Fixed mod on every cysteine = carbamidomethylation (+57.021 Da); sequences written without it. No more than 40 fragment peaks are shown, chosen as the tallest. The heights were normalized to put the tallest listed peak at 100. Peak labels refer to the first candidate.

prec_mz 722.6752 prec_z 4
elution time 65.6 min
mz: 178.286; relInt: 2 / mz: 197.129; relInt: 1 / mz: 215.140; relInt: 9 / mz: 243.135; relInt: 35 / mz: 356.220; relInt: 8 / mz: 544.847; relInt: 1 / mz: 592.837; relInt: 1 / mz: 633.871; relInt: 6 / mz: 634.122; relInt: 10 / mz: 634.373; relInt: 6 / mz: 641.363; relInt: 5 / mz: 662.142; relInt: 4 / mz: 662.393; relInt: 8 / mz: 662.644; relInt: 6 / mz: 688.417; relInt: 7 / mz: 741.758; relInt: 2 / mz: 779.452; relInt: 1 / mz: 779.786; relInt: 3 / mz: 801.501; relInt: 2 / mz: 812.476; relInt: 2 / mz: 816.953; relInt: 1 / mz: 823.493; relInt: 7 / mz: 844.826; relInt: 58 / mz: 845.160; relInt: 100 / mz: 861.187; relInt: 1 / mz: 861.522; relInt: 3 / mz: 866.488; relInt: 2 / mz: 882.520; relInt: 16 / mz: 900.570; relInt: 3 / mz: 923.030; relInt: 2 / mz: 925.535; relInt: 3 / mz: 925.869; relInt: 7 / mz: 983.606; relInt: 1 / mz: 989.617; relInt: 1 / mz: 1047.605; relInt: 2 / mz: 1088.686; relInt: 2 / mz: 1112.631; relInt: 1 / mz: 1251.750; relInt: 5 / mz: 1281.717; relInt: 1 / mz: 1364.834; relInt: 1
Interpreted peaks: 688.42 = y6, 801.50 = y7 +I, 900.57 = y8 +V, 1047.61 = y9 +M(ox), 592.84 = y10++ +H, 1281.72 = y11 +P, 641.36 = y11++, 741.76 = y19+++, 779.45 = y20+++ +L, 812.48 = y21+++ +V, 844.83 = y22+++ +P, 633.87 = y22++++, 882.52 = y23+++ +I, 662.14 = y23++++, 925.54 = y24+++ +E, 243.14 = b2 +IE, 356.22 = b3 +I, 983.61 = y9-CH4SO, 215.14 = a2, 197.13 = int. PV, 634.12 = y22++++ iso1, 634.37 = y22++++ iso2, 662.39 = y23++++ iso1, 662.64 = y23++++ iso2, 779.79 = y20+++ iso1, 845.16 = y22+++ iso1, 925.87 = y24+++ iso1
Leading candidate: IEIPVLPLRDVVVYPHM(ox)VIPLFVGR, 99%
Mods: oxidation on M17; Molecular formula: C138H223N33O32S; Theoretical neutral mass: 2886.6558 Da; Precursor mass error: +5.5 ppm; Share of listed intensity explained: 91%; Backbone bonds with an ion: 12 of 24; From protein: Lon protease (lon, P0A9M0); Organism: Escherichia coli; Observed mass: 2886.672 Da; Residues the ladder does not order: P7-Y14, P20-R25

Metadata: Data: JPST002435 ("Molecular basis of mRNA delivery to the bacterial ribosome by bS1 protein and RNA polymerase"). The sample is from Escherichia coli. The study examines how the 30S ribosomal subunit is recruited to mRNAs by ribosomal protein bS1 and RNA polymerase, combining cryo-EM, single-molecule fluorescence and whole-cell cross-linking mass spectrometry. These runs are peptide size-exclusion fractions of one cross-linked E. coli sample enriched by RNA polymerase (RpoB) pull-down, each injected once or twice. Sample details: fraction: peptide SEC fraction 6. Proteins were proteolysed with trypsin. Spectra were recorded on Orbitrap Fusion Lumos using HCD fragmentation.